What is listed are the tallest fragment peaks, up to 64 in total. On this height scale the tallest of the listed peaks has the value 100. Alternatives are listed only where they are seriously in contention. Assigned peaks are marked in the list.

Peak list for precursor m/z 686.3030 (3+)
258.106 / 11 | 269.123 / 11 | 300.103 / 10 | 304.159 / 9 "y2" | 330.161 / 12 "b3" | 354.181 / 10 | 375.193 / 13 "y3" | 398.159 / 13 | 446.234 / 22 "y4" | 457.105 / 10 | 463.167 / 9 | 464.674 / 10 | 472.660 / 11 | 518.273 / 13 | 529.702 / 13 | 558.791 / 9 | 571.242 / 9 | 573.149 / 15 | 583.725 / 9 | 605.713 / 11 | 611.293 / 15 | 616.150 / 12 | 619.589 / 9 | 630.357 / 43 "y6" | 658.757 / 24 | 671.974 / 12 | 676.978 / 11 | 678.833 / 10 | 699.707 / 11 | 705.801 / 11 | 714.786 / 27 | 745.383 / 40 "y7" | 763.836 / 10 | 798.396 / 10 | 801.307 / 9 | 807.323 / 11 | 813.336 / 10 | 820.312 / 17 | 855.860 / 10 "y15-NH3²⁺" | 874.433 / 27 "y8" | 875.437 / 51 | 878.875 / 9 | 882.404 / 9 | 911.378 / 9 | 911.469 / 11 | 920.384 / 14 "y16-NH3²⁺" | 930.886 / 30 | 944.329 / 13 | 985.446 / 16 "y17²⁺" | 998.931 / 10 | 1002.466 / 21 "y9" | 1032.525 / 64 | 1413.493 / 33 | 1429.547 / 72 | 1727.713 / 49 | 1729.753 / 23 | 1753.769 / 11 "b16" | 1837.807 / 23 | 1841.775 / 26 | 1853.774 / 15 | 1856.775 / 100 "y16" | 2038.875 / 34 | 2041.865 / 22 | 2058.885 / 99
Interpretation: SLEADLM(+15.99)QLQEDLAAAER with a calcium ion in place of two protons (+37.947 Da) (unlocalised)
Posterior probability: 0.90
Alternative assignments: none
Source protein: Myosin-11 (Myh11, O08638) | Location: 1684-1701 | Organism: Mus musculus | Precursor neutral mass: 2055.887 Da

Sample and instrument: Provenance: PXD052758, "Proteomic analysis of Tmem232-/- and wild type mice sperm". The sample under study is from Mus musculus. Sample details: material: sperm from caudal epididymis; time: 8 weeks old; multiplexed genotypes: Tmem232 knockout and wild type. Proteolysis was carried out with trypsin. Measurements were performed with timsTOF Pro as the instrument. Fragments with a clear isotope pattern were recalculated as singly charged ions.